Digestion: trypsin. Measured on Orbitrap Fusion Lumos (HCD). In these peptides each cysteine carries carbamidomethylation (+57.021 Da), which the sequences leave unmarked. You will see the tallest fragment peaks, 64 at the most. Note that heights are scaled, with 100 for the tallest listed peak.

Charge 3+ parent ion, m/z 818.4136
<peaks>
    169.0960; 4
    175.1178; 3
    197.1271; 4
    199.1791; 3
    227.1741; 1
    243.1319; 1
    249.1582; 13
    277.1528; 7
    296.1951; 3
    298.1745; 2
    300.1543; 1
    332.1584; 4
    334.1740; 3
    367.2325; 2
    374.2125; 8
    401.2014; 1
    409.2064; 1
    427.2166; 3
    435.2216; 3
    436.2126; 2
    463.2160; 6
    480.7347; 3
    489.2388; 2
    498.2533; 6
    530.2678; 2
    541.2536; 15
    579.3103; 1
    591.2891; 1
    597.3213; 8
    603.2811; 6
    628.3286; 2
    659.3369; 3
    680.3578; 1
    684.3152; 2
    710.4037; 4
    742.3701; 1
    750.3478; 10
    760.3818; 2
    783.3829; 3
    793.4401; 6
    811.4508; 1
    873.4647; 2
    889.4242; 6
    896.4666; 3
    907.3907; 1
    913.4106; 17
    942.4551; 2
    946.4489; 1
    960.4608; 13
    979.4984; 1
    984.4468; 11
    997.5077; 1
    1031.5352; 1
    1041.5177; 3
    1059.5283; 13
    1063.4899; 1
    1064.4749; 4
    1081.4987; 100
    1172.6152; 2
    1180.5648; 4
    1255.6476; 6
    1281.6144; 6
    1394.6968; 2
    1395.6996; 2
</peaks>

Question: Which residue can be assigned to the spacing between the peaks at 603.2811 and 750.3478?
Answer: The gap comes to 147.0667. The residue that fits is phenylalanine (F), residue mass 147.0684.

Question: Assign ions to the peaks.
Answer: y1 +R (175.1178), y3 +AQ (374.2125), y4 +D (489.2388), y5 +N (603.2811), y6 +F (750.3478), y7 +Y (913.4106), y8 +A (984.4468), y9 +P (1081.4987), y9(2+) (541.2536), y10 +V (1180.5648), y11 +T (1281.6144), y12 +I (1394.6968), b2 +YL (277.1528), b3 +G (334.1740), b4 +E (463.2160), b6 +PV (659.3369), b7 +T (760.3818), b8 +E (889.4242), b9 +A (960.4608), b10 +V (1059.5283), b11 +I (1172.6152), y9-H2O (1063.4899), y9-NH3 (1064.4749), b7-H2O (742.3701), b9-H2O (942.4551), b10-H2O (1041.5177), b12-H2O (1255.6476), a2 (249.1582), a4 (435.2216), a10 (1031.5352), internal PA (169.0960), internal PV (197.1271), internal PVT (298.1745), internal LGE (300.1543), internal PAY (332.1584), internal VTEA (401.2014), internal EPVT (427.2166), internal PVTEA (498.2533), internal PVTEAV (597.3213), y12 13C (1395.6996)

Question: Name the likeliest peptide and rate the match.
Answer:
  YLGEPVTEAVITVPAYFNDAQR | 0.99